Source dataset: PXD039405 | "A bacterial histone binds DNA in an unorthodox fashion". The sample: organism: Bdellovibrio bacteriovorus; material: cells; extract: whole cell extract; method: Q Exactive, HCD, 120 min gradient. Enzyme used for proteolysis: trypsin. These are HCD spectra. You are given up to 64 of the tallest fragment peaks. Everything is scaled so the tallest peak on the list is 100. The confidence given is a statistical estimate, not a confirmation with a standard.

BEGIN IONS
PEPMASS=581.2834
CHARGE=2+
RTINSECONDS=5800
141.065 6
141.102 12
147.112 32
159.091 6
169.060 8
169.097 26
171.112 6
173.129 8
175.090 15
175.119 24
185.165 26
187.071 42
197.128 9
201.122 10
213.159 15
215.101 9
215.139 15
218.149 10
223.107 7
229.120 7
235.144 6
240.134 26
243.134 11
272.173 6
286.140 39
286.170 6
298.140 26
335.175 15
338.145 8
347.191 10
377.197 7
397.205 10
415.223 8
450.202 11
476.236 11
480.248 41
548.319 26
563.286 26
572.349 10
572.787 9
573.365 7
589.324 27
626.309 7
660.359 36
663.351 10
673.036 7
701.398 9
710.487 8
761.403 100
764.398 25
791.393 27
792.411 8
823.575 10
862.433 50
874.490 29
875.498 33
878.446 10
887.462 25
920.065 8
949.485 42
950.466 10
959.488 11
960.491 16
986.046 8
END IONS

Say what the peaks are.
147.112  y1 +K
335.175  y3 +GM
450.202  y4 +D
563.286  y5 +L
791.393  y7 +EV
862.433  y8 +A
959.488  y9 +P
480.248  y9²⁺
175.090  a2
298.140  internal PAE
397.205  internal PAEV

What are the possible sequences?
AMPAEVLDGMK
Reliability: 99%
Runners-up: none close
Apparently also in the isolation window: EGVITALEEAK, charge 2, m/z 580.31; its peaks: b2 187.071, y2 218.149, b3 286.140, y3 347.191, y4 476.236, y6 660.359, y7 761.403, y8 874.490